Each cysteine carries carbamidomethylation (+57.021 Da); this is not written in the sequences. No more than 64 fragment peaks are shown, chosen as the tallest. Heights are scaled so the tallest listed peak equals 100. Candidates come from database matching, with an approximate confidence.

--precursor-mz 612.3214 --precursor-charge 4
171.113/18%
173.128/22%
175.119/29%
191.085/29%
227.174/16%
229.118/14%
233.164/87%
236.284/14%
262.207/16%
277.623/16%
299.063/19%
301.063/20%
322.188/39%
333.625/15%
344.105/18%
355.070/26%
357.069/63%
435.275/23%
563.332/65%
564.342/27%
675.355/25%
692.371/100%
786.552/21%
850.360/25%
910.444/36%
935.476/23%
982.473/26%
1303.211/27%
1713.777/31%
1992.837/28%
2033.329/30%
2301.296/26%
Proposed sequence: FLNGADLNHLVASLASMEQIFR
Certainty: highly likely
Modified residues: none | Formula: C109H172N30O32S | Intensity explained: 47% | Bond coverage: 7 of 21 | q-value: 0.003 | Observed mass: 2445.256 Da | Order not shown by the fragments: F1-H9, L10-A15, S16-M17
Peak labels:
y1: 175.119
y2: 322.188
y3: 435.275
y4: 563.332
y5: 692.371
y7: 910.444
b9: 982.473
y5-NH3: 675.355
a2: 233.164
internal VA: 171.113
internal DL: 229.118

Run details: Cleaved with trypsin. The experiment used HCD for fragmentation.